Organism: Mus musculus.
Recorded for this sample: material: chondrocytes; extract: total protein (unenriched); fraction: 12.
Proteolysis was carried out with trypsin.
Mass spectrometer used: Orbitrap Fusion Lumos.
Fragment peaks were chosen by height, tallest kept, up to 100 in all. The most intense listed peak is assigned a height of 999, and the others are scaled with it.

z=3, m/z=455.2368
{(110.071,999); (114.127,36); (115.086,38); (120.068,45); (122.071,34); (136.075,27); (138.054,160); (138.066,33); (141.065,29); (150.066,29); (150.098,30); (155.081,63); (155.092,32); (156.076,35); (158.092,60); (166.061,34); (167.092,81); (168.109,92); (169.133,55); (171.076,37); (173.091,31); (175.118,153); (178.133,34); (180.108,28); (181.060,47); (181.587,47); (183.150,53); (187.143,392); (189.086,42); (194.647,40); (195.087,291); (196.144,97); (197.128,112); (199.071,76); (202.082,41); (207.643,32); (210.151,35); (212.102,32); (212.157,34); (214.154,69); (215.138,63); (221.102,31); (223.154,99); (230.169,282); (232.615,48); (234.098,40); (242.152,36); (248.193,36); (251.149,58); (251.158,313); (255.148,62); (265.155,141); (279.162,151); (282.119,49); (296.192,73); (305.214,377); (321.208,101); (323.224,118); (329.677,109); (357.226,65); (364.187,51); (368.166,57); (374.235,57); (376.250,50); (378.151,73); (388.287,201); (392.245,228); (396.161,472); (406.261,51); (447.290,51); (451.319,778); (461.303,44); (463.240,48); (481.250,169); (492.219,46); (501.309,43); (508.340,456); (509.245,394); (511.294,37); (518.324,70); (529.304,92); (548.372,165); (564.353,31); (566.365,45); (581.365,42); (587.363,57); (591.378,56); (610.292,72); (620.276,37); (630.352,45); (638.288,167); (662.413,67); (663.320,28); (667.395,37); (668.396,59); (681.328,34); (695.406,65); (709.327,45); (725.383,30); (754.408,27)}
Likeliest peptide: HGSNLEAM[Oxidation]GK[TMTpro] 0.99
Chemical formula: C50[13C]7H95N15[15N]2O19S
Mass error: -0.1 ppm
Share of listed intensity explained: 45%
Backbone bonds with an ion: 8 of 9
Observed mass: 1362.689 Da
Residues the ladder does not order: H1-G2
Labelled peaks: 110.07 immonium H | 451.32 y1 | 396.16 b4 | 508.34 y2 | 509.25 b5 | 305.21 intact tag | 195.09 b2 | 481.25 a5 | 638.29 b6 | 167.09 a2 | 378.15 b4-H2O | 610.29 a6 | 662.41 y4-CH4SO | 368.17 a4 | 591.38 y3-CH4SO | 282.12 b3 | 492.22 b5-NH3 | 709.33 b7 | 620.28 b6-H2O | 681.33 a7